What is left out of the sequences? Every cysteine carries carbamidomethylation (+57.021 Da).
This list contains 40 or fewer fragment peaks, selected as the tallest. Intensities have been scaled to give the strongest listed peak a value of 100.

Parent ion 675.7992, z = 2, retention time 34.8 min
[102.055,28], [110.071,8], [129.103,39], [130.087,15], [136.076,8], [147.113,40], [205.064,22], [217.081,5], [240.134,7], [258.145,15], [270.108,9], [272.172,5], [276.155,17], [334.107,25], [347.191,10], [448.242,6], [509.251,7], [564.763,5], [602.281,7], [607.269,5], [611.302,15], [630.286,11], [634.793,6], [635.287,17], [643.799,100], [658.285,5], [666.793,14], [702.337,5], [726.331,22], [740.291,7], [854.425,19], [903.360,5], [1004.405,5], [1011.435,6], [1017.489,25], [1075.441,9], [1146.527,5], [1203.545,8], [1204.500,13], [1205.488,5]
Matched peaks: 147.113 = y(1); 276.155 = y(2); 347.191 = y(3); 448.242 = y(4); 611.302 = y(5); 726.331 = y(6); 854.425 = y(7); 1017.489 = y(8); 509.251 = y(8)++; 1146.527 = y(9); 1203.545 = y(10); 602.281 = y(10)++; 205.064 = b(2); 334.107 = b(3); 740.291 = b(6); 903.360 = b(7); 1004.405 = b(8); 1075.441 = b(9); 129.103 = y(1)-H2O; 130.087 = y(1)-NH3; 258.145 = y(2)-H2O; 564.763 = y(9)-H2O++; 270.108 = b(3)-CH4SO; 643.799 = precursor-CH4SO++; 666.793 = precursor-H2O++; 102.055 = imm E; 136.076 = imm Y
Interpretation: M[+15.9949]GEYKDYTAEK - confident, 99%
Modified residues: oxidation on M1; Elemental formula: C58H87N13O22S; Mass error: +2.2 ppm; Matched intensity: 83%; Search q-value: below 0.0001

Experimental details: The sample: material: tempeh; extract: SDS lysate, S-Trap tryptic peptides. The peptides result from digestion with trypsin. Instrument: Orbitrap Exploris 480 (fragmentation by HCD).